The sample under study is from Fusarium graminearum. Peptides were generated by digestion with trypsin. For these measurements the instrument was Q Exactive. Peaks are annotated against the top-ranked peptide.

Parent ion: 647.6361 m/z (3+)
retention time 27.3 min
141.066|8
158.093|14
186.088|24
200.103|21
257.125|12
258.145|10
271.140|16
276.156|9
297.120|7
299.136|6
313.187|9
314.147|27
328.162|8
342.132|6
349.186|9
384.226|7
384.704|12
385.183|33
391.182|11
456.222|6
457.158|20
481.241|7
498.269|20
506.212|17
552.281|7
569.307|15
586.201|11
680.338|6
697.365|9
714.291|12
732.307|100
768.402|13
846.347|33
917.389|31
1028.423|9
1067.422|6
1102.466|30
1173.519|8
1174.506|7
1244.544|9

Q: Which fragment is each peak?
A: 276.16 y2 +EK, 391.18 y3 +D, 506.21 y4 +D, 732.31 y6 +PE, 846.35 y7 +N, 917.39 y8 +A, 1102.47 y10 +GQ, 1244.54 y12 +AA, 186.09 b2 +NA, 314.15 b3 +Q, 385.18 b4 +A, 498.27 b5 +I, 569.31 b6 +A, 697.37 b7 +Q, 768.40 b8 +A, 258.15 y2-H2O, 714.29 y6-H2O, 1028.42 y9-NH3, 297.12 b3-NH3, 481.24 b5-NH3, 552.28 b6-NH3, 680.34 b7-NH3, 158.09 a2, 200.10 internal AQ, 257.13 internal AGQ, 271.14 internal AQA, 313.19 internal QAI, 328.16 internal QAAG, 342.13 internal PED, 384.23 internal AQAI, 457.16 internal PEDD, 586.20 internal PEDDE

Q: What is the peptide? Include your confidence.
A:
* NAQAIAQAAGQANPEDDEK (confident)